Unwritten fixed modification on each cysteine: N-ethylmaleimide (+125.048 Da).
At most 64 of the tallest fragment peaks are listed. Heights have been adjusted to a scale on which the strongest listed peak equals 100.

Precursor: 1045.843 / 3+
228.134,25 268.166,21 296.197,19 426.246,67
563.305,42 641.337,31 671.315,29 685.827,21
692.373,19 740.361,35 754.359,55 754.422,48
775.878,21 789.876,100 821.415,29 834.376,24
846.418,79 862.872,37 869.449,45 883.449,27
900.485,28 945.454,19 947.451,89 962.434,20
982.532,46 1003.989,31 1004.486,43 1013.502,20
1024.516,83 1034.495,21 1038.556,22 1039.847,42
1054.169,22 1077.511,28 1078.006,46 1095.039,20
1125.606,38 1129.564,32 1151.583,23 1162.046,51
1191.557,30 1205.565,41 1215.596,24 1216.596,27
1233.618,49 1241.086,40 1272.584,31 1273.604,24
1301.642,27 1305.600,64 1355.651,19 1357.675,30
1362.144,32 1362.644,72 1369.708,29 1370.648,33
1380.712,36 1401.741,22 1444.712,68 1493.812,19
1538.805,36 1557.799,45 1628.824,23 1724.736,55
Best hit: VSEAFHYLSHAQHAISDLM(ox)LDLSQPGPR - 0.99
Molecular formula: C138H211N39O43S; Backbone bonds with an ion: 16 of 27; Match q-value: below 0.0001
Marked peaks:
426.246 y4
641.337 y6
754.422 y7
869.449 y8
982.532 y9
1129.564 y10
1357.675 y12
1444.712 y13
1557.799 y14
1628.824 y15
883.449 y16++
1095.039 y20++
1151.583 y21++
1301.642 y23++
671.315 b6
834.376 b7
1034.495 b9
1370.648 b12
685.827 b12++
754.359 b13++
789.876 b14++
846.418 b15++
1003.989 b18++
1077.511 b19++
1191.557 b21++
1355.651 b24++
1380.712 y13-CH4SO
1024.516 precursor-CH4SO+++
1039.847 precursor-H2O+++
1004.486 b18++ isotope
1078.006 b19++ isotope

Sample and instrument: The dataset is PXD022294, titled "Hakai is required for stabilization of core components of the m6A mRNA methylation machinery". Species: Drosophila melanogaster. Sample conditions: strain: S2R+; material: cells; genotype: control knockdown (lacZ dsRNA). Proteolysis was carried out with trypsin. Spectra were recorded on Q Exactive Plus using HCD fragmentation.